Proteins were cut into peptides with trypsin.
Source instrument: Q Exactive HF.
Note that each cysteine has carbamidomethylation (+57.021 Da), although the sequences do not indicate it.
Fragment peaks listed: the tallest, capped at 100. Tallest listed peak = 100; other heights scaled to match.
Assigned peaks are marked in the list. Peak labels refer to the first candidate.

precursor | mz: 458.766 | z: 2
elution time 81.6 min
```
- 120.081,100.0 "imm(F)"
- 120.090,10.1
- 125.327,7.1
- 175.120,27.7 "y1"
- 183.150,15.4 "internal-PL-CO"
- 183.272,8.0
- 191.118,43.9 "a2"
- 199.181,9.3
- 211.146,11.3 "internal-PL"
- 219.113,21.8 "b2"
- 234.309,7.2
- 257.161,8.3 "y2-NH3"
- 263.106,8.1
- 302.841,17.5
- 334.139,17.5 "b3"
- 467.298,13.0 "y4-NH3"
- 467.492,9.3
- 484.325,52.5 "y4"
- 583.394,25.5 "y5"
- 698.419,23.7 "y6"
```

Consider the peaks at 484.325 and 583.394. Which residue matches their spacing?
Delta = 99.069; match: valine (V) (residue mass 99.068).

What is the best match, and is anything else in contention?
{"AFDVPLVR": 0.99}

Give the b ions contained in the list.
b2 and b3.

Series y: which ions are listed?
y1, y4, y5 and y6.